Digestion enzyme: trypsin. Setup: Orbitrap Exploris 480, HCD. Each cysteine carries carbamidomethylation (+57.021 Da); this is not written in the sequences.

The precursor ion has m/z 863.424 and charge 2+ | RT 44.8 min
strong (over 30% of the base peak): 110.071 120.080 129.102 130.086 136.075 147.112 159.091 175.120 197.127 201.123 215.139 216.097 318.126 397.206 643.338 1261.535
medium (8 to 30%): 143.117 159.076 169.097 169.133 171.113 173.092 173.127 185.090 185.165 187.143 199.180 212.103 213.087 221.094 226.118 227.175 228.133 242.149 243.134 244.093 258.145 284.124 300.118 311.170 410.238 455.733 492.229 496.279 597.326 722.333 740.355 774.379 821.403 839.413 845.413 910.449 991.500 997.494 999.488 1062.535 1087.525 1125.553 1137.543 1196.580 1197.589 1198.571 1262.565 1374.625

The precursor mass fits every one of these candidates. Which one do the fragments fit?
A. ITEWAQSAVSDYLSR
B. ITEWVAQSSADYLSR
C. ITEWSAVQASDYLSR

Best fit: A

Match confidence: 99%
Labelled peaks: 136.08 immonium Y | 159.09 immonium W | 175.12 y1 | 187.14 a2 | 197.13 b2-H2O | 215.14 b2 | 258.15 int SAV | 455.73 y8 2+ | 722.33 y6-H2O | 740.36 y6 | 821.40 y7-H2O | 839.41 y7 | 910.45 y8 | 997.49 y9 | 1125.55 y10 | 1196.58 y11 | 1197.59 y11 isotope